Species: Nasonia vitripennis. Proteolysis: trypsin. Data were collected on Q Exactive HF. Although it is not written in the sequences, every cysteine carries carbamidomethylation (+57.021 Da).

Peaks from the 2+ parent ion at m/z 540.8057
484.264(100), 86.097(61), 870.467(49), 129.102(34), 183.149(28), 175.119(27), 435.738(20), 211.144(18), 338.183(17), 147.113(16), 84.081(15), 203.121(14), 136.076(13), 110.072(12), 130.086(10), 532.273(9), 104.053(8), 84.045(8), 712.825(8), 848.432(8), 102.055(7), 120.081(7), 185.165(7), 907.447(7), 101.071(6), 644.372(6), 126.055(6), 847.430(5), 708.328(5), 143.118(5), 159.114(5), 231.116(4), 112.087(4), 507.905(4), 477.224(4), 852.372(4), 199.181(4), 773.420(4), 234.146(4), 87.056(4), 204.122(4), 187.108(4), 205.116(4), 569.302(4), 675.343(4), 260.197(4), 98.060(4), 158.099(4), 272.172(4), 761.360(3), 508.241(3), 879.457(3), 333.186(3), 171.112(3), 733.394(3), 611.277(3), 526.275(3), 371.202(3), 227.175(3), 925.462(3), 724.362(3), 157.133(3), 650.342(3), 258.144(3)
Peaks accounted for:
- 84.045: E-H2O immonium
- 84.081: K-NH3 immonium
- 86.097: L/I immonium
- 101.071: Q immonium
- 102.055: E immonium
- 129.102: y(1)-H2O
- 130.086: y(1)-NH3
- 147.113: y(1)
- 183.149: a(2)
- 211.144: b(2)
- 260.197: y(2)
- 435.738: y(8)++
- 484.264: y(9)++
- 611.277: int. PEGQAQ
- 644.372: y(6)
- 675.343: b(7)-H2O
- 773.420: y(7)
- 870.467: y(8)
Candidates: {"IPPEGQAQLK": 0.99}
Monoisotopic mass: 1079.5975 Da
Precursor error: -0.6 ppm
Intensity explained: 60%
Protein: TOG domain-containing protein (100114314, A0A7M7G908)
Protein positions: 78-87
Species: Nasonia vitripennis
Observed mass: 1079.597 Da